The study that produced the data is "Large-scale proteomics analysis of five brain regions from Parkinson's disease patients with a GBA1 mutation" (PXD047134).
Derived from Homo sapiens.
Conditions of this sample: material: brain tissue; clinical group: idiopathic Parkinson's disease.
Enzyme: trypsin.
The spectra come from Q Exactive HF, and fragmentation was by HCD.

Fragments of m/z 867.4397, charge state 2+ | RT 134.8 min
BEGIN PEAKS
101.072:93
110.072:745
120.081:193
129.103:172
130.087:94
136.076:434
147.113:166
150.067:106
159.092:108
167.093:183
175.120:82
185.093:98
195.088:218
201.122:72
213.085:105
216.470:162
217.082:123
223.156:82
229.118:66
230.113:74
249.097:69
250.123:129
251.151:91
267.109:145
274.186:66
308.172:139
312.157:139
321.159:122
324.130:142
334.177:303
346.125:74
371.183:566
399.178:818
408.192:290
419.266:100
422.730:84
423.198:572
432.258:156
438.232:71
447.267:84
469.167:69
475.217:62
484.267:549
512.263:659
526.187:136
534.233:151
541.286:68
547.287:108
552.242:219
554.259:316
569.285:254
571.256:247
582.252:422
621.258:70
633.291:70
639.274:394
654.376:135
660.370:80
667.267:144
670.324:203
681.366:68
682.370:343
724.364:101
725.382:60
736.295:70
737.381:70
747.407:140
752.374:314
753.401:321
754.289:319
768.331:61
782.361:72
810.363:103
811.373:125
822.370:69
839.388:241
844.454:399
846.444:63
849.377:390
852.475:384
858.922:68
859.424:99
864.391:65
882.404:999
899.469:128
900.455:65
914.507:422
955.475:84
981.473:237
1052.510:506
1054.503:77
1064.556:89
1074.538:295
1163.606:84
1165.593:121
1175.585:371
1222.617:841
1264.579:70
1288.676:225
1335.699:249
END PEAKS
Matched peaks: Imm-H 110.072, Imm-F 120.081, y1-H2O 129.103, y1-NH3 130.087, Imm-Y 136.076, y1 147.113, internal GH-CO 167.093, internal GH 195.088, internal HI-CO 223.156, y2 250.123, internal HI 251.151, internal GHI 308.172, internal VPD 312.157, y3 321.159, a4 371.183, b4 399.178, y4 408.192, internal PDVY 475.217, a5 484.267, b5 512.263, a6 541.286, b6 569.285, y5 571.256, internal PDVYSA 633.291, a7 654.376, y6 670.324, b7 682.370, b8 753.401, y7-NH3 768.331, b9 852.475, p-NH3++ 858.922, p-NH3++ M+1 859.424, y8-H2O 864.391, y8 882.404, y9 981.473, y10 1052.510, b11 1064.556, y11 1165.593, y12 1222.617, y13 1335.699
Proposed peptides: {"GFGHIGIAVPDVYSACK": "99%"}
Theoretical neutral mass: 1732.8607 Da | Explained intensity: 54% | Cleavages seen: 12 of 16 | Protein match: Lactoylglutathione lyase (GLO1, Q04760) | Location: 124-140 | Measured neutral mass: 1732.865 Da | Stretches of unproven order: G1-H4, P10-D11